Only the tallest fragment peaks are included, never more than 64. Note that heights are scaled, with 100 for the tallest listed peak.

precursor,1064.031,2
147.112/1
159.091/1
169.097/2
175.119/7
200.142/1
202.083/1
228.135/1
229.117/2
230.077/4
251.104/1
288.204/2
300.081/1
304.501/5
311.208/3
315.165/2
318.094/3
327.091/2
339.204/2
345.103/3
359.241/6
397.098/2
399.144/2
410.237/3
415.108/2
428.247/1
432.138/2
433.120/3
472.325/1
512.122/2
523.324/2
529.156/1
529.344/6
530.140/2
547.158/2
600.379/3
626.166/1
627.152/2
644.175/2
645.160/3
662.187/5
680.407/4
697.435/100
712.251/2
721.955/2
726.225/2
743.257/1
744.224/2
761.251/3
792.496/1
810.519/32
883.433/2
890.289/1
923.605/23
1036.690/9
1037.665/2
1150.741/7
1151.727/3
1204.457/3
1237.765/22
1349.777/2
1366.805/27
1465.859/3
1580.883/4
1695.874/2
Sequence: DNDSDDVESNLLLPAGIALR
Confidence: 0.99
Mods: none; Chemical formula: C89H147N25O35; Share of listed intensity explained: 90%; Protein's organism: Homo sapiens; Precursor neutral mass: 2126.047 Da
Fragment assignments:
  175.12 y1
  288.20 y2
  359.24 y3
  472.33 y4
  529.34 y5
  600.38 y6
  697.44 y7
  810.52 y8
  923.61 y9
  1036.69 y10
  1150.74 y11
  1237.77 y12
  1366.81 y13
  1465.86 y14
  1580.88 y15
  230.08 b2
  345.10 b3
  432.14 b4
  547.16 b5
  662.19 b6
  761.25 b7
  890.29 b8
  1204.46 b11
  680.41 y7-17
  1349.78 y13-17
  327.09 b3-18
  415.11 b4-17
  529.16 b5-18
  530.14 b5-17
  644.18 b6-18
  645.16 b6-17
  743.26 b7-18
  744.22 b7-17
  202.08 a2
  169.10 internal PA
  228.14 internal NL
  229.12 internal VE
  300.08 internal DSD-18
  315.17 internal SNL
  318.09 internal DSD
  339.20 internal LPAG
  410.24 internal PAGIA
  428.25 internal SNLL
  433.12 internal DSDD
  523.32 internal PAGIAL

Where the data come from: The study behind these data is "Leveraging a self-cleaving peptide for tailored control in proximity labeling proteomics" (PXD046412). Organism of origin: Homo sapiens. Recorded for this sample: material: cells; extract: streptavidin pull-down of biotinylated proteins. The digesting enzyme was trypsin. Acquisition instrument: Q Exactive HF. Processing: isotope clusters collapsed and converted to charge 1; other peaks left as measured.